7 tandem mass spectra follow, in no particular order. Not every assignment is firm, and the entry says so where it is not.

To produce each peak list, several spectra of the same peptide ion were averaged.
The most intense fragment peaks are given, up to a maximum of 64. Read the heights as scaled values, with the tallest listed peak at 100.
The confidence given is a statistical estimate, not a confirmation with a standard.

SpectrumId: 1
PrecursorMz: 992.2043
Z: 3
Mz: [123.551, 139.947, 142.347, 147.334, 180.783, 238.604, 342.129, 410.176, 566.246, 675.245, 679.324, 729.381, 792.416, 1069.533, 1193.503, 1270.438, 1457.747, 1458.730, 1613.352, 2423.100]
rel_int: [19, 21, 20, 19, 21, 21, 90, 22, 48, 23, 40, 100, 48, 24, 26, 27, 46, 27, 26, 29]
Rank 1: E[Glu->pyro-Glu]LPDELLALVDIITPNETEAEKLTGIR
P(correct): 60%
Peak annotations: [(342.13, "PDE internal"), (566.25, "b5"), (679.32, "b6"), (729.38, "y13(2+)"), (792.42, "b7"), (1457.75, "y13"), (1458.73, "y13 M+1")]

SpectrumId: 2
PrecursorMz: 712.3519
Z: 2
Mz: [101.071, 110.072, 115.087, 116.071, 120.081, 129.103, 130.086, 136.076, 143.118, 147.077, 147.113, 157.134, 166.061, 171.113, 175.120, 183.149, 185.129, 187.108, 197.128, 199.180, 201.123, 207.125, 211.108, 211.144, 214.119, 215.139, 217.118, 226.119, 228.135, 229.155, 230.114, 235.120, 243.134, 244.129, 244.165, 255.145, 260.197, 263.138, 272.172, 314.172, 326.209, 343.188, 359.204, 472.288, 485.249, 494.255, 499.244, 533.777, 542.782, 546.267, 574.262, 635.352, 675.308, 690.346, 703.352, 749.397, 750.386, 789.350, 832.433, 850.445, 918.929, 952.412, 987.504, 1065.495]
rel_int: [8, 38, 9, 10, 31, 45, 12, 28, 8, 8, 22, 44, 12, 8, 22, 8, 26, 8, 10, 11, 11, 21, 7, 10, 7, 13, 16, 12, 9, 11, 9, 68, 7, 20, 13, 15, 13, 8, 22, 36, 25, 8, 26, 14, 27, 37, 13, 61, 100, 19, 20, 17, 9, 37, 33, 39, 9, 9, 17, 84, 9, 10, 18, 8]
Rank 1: E[Glu->pyro-Glu]IDPHTNYLSPR
P(correct): 99%
Molecular formula: C63H94N18O20 | Matched intensity: 58%
Peak annotations: [(110.07, "H immonium"), (136.08, "Y immonium"), (175.12, "y1"), (197.13, "a2"), (201.12, "LS internal"), (207.13, "PH-CO internal"), (235.12, "PH internal"), (255.15, "y2-NH3"), (272.17, "y2"), (359.20, "y3"), (472.29, "y4"), (485.25, "y8-H2O(2+)"), (494.26, "y8(2+)"), (533.78, "y9-H2O(2+)"), (542.78, "y9(2+)"), (546.27, "a5"), (574.26, "b5"), (635.35, "y5"), (675.31, "b6"), (703.35, "prec-H2O(2+)"), (749.40, "y6"), (789.35, "b7"), (832.43, "y7-H2O"), (850.45, "y7"), (952.41, "b8"), (987.50, "y8"), (1065.50, "b9")]

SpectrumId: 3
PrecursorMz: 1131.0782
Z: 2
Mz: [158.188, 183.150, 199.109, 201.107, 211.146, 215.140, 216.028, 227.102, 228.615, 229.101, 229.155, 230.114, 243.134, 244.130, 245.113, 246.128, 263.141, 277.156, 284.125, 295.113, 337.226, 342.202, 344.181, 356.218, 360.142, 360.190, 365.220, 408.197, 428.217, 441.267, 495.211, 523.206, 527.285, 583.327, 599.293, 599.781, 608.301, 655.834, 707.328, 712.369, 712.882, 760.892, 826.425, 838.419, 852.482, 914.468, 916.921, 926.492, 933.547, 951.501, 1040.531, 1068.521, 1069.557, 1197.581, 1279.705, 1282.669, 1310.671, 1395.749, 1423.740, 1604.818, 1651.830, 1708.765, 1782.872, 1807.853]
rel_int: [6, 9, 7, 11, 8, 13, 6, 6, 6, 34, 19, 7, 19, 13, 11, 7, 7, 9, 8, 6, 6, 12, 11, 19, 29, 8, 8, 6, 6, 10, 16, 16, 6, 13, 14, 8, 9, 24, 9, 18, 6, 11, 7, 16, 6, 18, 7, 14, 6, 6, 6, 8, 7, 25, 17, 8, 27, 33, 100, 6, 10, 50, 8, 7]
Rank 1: DRPMAVNGQVEILPMMYLAL
P(correct): 90%
Molecular formula: C100H165N25O28S3 | Matched intensity: 48%
Peak annotations: [(342.20, "VEI internal"), (356.22, "EIL internal"), (360.14, "PMM internal"), (408.20, "MYL internal"), (523.21, "PMMY internal"), (599.29, "b11(2+)"), (655.83, "b12(2+)"), (707.33, "PMMYLA internal"), (712.37, "b13(2+)"), (712.88, "b13(2+) M+1"), (760.89, "b14(2+)"), (826.43, "b15(2+)"), (838.42, "y7"), (951.50, "y8"), (1040.53, "a10"), (1068.52, "b10"), (1197.58, "b11"), (1282.67, "a12"), (1310.67, "b12"), (1395.75, "a13"), (1423.74, "b13"), (1651.83, "b15"), (1782.87, "b16")]

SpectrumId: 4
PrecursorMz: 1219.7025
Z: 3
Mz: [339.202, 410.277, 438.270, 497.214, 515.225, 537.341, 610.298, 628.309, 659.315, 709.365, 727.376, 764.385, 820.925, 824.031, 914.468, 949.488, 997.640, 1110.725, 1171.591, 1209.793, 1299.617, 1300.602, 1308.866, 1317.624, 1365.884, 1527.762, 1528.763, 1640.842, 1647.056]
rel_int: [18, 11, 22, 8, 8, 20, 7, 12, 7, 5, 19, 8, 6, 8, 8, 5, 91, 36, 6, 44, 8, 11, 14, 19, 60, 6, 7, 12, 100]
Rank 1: EAGAWLVNFNNTPILWAIPALGVVLPLLTILTAR
P(correct): 90%
Molecular formula: C175H278N42O43 | Matched intensity: 91%
Peak annotations: [(339.20, "PALG internal"), (438.27, "PALGV internal"), (497.21, "b5-H2O"), (515.23, "b5"), (537.34, "PALGVV internal"), (610.30, "b6-H2O"), (628.31, "b6"), (709.37, "b7-H2O"), (727.38, "b7"), (824.03, "y16(2+)"), (997.64, "y9"), (1110.73, "y10"), (1209.79, "y11"), (1299.62, "b12-H2O"), (1300.60, "b12-NH3"), (1308.87, "y12"), (1317.62, "b12"), (1365.88, "y13"), (1527.76, "b14"), (1528.76, "b14 M+1"), (1640.84, "b15"), (1647.06, "y16")]

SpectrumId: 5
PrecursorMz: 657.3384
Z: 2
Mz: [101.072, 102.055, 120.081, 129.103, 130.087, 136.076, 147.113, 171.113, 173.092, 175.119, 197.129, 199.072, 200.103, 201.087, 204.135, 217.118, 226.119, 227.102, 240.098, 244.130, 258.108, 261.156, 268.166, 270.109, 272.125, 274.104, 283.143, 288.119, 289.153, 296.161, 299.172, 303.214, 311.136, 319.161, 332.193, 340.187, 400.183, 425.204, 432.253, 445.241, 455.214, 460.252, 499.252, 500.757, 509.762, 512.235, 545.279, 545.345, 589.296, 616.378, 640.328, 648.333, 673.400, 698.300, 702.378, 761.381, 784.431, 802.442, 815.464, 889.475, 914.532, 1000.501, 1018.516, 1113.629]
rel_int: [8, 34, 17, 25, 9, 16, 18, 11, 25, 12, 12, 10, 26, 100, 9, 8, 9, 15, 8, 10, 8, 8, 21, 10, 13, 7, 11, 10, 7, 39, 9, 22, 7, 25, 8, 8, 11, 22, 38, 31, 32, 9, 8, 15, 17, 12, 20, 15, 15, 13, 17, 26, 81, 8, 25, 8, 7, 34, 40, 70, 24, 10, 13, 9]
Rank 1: E[Glu->pyro-Glu]LAESEGAIERK
P(correct): 99%
Molecular formula: C55H92N16O21 | Matched intensity: 64%
Peak annotations: [(102.06, "E immonium"), (129.10, "y1-H2O"), (130.09, "y1-NH3"), (147.11, "y1"), (173.09, "AE-CO internal"), (197.13, "a2"), (201.09, "AE internal"), (240.10, "EGA-H2O internal"), (258.11, "EGA internal"), (268.17, "a3"), (270.11, "AES-H2O internal"), (274.10, "SEG internal"), (288.12, "AES internal"), (296.16, "b3"), (303.21, "y2"), (425.20, "b4"), (432.25, "y3"), (445.24, "y8(2+)"), (500.76, "y9-H2O(2+)"), (509.76, "y9(2+)"), (512.24, "b5"), (545.28, "y10(2+)"), (545.35, "y4"), (616.38, "y5"), (648.33, "prec-H2O(2+)"), (673.40, "y6"), (698.30, "b7"), (784.43, "y7-H2O"), (802.44, "y7"), (889.48, "y8"), (1000.50, "y9-H2O"), (1018.52, "y9")]

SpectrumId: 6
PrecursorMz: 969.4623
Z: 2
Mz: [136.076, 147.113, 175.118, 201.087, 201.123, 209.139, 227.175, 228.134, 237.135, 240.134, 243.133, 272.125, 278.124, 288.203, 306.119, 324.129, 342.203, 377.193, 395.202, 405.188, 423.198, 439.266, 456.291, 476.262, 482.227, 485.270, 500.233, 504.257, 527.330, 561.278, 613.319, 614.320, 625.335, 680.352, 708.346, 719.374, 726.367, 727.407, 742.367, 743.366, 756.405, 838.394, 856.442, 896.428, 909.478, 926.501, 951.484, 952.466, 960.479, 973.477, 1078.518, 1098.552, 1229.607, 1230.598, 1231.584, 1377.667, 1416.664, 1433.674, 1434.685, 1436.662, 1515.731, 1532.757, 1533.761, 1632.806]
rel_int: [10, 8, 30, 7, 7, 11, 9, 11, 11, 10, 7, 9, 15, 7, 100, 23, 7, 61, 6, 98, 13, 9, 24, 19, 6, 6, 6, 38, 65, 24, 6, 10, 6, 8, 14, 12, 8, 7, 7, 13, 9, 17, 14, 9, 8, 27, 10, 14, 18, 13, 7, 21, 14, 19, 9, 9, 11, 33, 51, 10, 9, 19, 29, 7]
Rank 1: E[Glu->pyro-Glu]GHVVGFMGDGIN[Deamidated]DAPALR
P(correct): 99%
Molecular formula: C84H128N24O27S | Matched intensity: 62%
Peak annotations: [(175.12, "y1"), (209.14, "HV-CO internal"), (237.14, "HV internal"), (240.13, "APA internal"), (278.12, "a3"), (288.20, "y2"), (306.12, "b3"), (377.19, "a4"), (405.19, "b4"), (439.27, "y4-NH3"), (456.29, "y4"), (476.26, "a5"), (504.26, "b5"), (527.33, "y5"), (561.28, "b6"), (625.34, "y6-NH3"), (680.35, "a7"), (708.35, "b7"), (909.48, "y9-H2O"), (1230.60, "y12"), (1231.58, "y12 M+1"), (1377.67, "y13"), (1416.66, "y14-H2O"), (1434.69, "y14"), (1515.73, "y15-H2O"), (1533.76, "y15"), (1632.81, "y16")]

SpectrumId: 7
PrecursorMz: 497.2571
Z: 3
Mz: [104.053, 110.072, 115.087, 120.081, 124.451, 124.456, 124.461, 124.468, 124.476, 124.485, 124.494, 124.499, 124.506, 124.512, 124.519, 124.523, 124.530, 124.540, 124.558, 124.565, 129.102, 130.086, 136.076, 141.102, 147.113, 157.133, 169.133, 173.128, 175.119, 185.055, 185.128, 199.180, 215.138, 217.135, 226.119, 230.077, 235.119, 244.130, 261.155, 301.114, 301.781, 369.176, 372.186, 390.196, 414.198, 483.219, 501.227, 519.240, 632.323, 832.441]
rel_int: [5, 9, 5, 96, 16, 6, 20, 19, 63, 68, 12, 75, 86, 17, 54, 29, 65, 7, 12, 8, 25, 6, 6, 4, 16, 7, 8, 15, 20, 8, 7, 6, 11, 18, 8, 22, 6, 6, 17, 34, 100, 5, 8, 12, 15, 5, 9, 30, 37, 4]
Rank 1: DNALMLSLLEENK
P(correct): 99%
Molecular formula: C63H108N16O23S | Matched intensity: 21%
Peak annotations: [(104.05, "M immonium"), (129.10, "y1-H2O"), (130.09, "y1-NH3"), (147.11, "y1"), (230.08, "b2"), (244.13, "y2-NH3"), (261.16, "y2"), (301.11, "b3"), (372.19, "y3-H2O"), (390.20, "y3"), (414.20, "b4"), (501.23, "y4-H2O"), (519.24, "y4"), (632.32, "y5"), (832.44, "y7")]

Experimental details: Organism of origin: Escherichia coli. For these spectra the fragmentation method was HCD.